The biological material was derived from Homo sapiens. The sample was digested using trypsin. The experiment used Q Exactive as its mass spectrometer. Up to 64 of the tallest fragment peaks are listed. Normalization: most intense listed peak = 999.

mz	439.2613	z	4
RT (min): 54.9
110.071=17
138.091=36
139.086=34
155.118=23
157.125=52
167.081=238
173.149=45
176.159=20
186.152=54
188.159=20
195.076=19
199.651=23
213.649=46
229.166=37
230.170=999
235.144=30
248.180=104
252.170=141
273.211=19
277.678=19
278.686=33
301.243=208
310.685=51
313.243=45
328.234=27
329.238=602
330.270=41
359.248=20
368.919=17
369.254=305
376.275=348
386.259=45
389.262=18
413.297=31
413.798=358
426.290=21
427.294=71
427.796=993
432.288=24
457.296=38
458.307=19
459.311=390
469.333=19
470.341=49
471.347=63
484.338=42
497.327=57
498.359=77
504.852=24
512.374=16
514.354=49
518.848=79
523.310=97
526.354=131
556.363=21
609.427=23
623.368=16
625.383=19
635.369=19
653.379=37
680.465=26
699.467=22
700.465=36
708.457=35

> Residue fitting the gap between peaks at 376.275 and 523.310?
Observed difference: 147.035. Matching residue: methionine (M) with oxidation. Residue mass: 147.035.

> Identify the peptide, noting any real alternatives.
1. [TMT6plex]-VPAK[TMT6plex]LS[Phospho]PM[Oxidation]K[TMT6plex]	0.99

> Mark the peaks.
376.275 y1 +K[TMT6plex]
523.310 y2 +M[Oxidation]
310.685 y3²⁺ +P
329.238 b1 +[TMT6plex]-V
426.290 b2 +P
497.327 b3 +A
427.796 b4²⁺ +K[TMT6plex]
484.338 b5²⁺ +L
359.248 y1-NH3
459.311 y2-CH4SO
556.363 y3-CH4SO
278.686 y3-CH4SO²⁺
518.848 b6-H3PO4²⁺
301.243 a1
469.333 a3
526.354 internal PAK[TMT6plex]
230.170 tag ion

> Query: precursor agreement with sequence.
The expected m/z is 439.2618, making the error -1.2 ppm.

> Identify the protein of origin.
Nuclear pore complex protein Nup214 (NUP214, P35658), residues 935 to 943.

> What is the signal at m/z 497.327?
The peak at m/z 497.327 is b3: the first 3 residues (VPA), charge 1+.